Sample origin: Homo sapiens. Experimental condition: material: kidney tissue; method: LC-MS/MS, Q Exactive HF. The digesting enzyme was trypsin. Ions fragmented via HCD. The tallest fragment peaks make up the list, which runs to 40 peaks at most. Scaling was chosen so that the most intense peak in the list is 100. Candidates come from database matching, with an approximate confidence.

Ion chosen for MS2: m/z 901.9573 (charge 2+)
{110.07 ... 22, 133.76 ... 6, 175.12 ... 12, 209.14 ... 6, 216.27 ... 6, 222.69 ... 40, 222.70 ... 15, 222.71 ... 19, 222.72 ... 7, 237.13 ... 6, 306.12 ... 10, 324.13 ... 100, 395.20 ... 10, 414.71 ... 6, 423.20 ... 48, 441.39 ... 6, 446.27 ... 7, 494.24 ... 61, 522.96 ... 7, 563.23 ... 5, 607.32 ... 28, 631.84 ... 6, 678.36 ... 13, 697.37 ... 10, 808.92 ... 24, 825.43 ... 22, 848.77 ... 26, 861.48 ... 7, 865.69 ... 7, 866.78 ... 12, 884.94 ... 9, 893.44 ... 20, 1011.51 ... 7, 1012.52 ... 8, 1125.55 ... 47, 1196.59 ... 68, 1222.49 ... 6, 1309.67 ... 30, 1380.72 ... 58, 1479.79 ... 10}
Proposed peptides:
1) GEHVALANWQNHASLR: 0.99
Formula: C78H119N27O23; Precursor error: +1.6 ppm; Intensity explained: 77%; Protein match: Translation initiation factor eIF2B subunit delta (EIF2B4, Q9UI10); Protein positions: 468-483; Neutral mass: 1801.900 Da; Order not fixed by the main ion series: G1-E2, N11-H12, A13-L15
Assigned peaks:
  175.12 y1
  446.27 y4
  697.37 y6
  825.43 y7
  1011.51 y8
  1125.55 y9
  1196.59 y10
  1309.67 y11
  1380.72 y12
  1479.79 y13
  808.92 y14(2+)
  324.13 b3
  423.20 b4
  494.24 b5
  607.32 b6
  678.36 b7
  306.12 b3-H2O
  395.20 a4
  893.44 p-NH3(2+)
  209.14 internal HV-CO
  237.13 internal HV
  110.07 imm H
  1012.52 y8 iso1